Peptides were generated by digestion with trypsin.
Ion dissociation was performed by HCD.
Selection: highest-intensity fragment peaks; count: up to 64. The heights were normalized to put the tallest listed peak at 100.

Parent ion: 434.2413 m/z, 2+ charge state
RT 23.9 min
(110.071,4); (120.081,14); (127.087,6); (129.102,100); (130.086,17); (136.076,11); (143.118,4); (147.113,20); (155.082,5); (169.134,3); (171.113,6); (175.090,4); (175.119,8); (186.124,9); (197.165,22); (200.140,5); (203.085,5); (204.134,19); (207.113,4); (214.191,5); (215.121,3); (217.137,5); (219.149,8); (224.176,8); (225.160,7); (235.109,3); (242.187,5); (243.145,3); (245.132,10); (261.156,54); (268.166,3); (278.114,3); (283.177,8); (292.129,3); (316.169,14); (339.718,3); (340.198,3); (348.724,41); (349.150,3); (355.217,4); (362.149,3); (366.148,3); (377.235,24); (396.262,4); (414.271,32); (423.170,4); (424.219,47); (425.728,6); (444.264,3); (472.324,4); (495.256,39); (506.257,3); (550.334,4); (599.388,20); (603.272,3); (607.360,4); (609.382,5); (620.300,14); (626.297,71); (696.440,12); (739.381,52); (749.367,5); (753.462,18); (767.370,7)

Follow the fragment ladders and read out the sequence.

The precursor ion at m/z 434.2413 carries charge 2+, so its neutral mass is 866.468 Da.

Series: y; read from: C-terminus; start: water plus a proton (19.018):
y1 147.113: +128.095 = K
y2 204.134: +57.021 = G
y3 261.156: +57.022 = G
y4 424.219: +163.063 = Y
y5 495.256: +71.037 = A
y6 626.297: +131.041 = M
y7 739.381: +113.084 = L/I
Mass difference, last y ion to MH+: 128.09 = K

b series, read from the N-terminus, starting from a proton (1.007):
b2 242.187: +241.180 = a gap that could be K + L/I
b4 444.264: +202.077 = a gap that could be A + M, or D + S, or T + T

Assigned peptide KLMAYGGK, theoretical mass 866.468 Da. Note that the steps do not separate L from I.

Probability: 0.99
Peak identities:
m/z 129.102: y1-H2O
m/z 626.297: y6
m/z 261.156: y3
m/z 739.381: y7
m/z 424.219: y4
m/z 495.256: y5
m/z 147.113: y1
m/z 204.134: y2
m/z 130.086: y1-NH3
m/z 316.169: internal LMA
m/z 136.076: imm(Y)
m/z 245.132: internal LM
m/z 186.124: y2-H2O
m/z 224.176: b2-H2O
m/z 225.160: b2-NH3
m/z 425.728: precursor-NH3++
m/z 203.085: internal MA
m/z 242.187: b2
m/z 214.191: a2
m/z 217.137: internal LM-CO
m/z 423.170: internal MAYG
m/z 175.090: internal MA-CO
m/z 355.217: b3-H2O
m/z 207.113: internal AY-CO
m/z 366.148: internal MAY
m/z 292.129: internal AYG
m/z 349.150: internal AYGG
m/z 444.264: b4
m/z 235.109: internal AY
m/z 243.145: y3-H2O
m/z 278.114: internal YGG